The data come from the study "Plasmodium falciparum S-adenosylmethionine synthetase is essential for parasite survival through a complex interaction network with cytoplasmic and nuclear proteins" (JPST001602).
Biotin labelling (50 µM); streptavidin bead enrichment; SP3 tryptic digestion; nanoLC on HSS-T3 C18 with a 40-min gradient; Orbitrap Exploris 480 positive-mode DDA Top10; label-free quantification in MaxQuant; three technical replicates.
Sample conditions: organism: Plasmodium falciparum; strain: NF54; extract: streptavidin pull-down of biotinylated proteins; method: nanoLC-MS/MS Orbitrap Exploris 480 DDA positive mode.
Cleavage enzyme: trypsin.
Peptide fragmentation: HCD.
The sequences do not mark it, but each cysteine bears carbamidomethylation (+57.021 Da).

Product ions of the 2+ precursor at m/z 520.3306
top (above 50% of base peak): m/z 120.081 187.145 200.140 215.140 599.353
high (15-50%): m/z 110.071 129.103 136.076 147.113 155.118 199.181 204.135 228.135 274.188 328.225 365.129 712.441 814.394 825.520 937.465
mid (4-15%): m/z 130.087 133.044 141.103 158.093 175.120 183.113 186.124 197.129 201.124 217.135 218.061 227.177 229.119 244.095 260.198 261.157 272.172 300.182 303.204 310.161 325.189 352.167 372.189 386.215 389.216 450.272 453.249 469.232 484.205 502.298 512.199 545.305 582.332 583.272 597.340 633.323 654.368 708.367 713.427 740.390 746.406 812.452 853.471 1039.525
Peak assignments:
- 147.113: y1 +K
- 389.216: y3 +NQ
- 502.298: y4 +L
- 599.353: y5 +P
- 300.182: y5 2+
- 712.441: y6 +I
- 825.520: y7 +I
- 215.140: b2 +TL
- 328.225: b3 +I
- 129.103: y1-H2O
- 130.087: y1-NH3
- 372.189: y3-NH3
- 582.332: y5-NH3
- 197.129: b2-H2O
- 187.145: a2
- 325.189: int. PLN
- 453.249: int. PLNQ
Best hit: TLIIPLNQK
Reliability: very strong
Mods: none
Formula: C48H86N12O13
Theoretical neutral mass: 1038.6437 Da
Explained intensity: 38%
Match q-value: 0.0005
Observed mass: 1038.647 Da